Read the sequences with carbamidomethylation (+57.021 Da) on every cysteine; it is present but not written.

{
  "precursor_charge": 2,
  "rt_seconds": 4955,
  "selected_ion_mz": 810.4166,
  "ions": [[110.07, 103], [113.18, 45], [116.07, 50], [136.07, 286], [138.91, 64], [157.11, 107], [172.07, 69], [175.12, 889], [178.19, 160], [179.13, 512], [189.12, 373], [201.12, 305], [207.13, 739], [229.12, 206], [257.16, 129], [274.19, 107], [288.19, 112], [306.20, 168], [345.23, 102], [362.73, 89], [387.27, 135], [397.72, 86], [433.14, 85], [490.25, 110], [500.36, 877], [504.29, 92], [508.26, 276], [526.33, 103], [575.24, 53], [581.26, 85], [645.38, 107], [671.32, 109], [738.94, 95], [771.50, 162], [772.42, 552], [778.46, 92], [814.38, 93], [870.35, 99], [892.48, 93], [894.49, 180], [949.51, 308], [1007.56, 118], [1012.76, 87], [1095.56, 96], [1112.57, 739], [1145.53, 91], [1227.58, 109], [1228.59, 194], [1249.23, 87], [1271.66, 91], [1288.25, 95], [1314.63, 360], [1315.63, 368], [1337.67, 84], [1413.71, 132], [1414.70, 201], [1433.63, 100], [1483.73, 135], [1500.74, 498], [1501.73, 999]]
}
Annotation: [(175.12, "y1"), (274.19, "y2"), (387.27, "y3"), (500.36, "y4"), (778.46, "y6"), (892.48, "y7"), (949.51, "y8"), (1112.57, "y9"), (1314.63, "y11"), (1413.71, "y12"), (1500.74, "y13"), (207.13, "b2"), (306.20, "b3"), (508.26, "b5"), (671.32, "b6"), (157.11, "y1-H2O"), (257.16, "y2-NH3"), (1095.56, "y9-NH3"), (189.12, "b2-H2O"), (288.19, "b3-H2O"), (490.25, "b5-H2O"), (179.13, "a2"), (172.07, "internal-GN"), (201.12, "internal-DI-CO"), (229.12, "internal-DI"), (136.07, "imm. Y"), (1315.63, "y11 iso1")]
Ranked matches:
1. [+32.0564]-SSVSDYGNYDIIVR	very likely
Mods: a deuterated dimethyl label on the N-terminus | Calculated mass: 1618.8141 Da | Precursor mass error: +2.8 ppm | Intensity explained: 63% | Bond coverage: 11 of 13 | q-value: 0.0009 | Species: Mus musculus | Stretches of unproven order: S4-D5, Y9-D10

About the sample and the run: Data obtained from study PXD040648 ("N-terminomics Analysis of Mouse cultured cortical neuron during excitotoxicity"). Species sampled: Mus musculus. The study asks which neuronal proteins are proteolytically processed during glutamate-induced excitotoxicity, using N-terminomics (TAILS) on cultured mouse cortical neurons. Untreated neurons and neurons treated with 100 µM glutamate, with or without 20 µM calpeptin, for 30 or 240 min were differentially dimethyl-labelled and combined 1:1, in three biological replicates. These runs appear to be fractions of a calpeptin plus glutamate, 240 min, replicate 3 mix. The sample: strain: C57BL/6; material: primary cortical neurons (embryonic, 7 days in vitro); medium: neurobasal medium with B27; extract: N-terminal peptide enrichment (TAILS); fraction: fraction 1. The digesting enzyme was trypsin. Fragmentation by HCD; spectra measured on LTQ Orbitrap.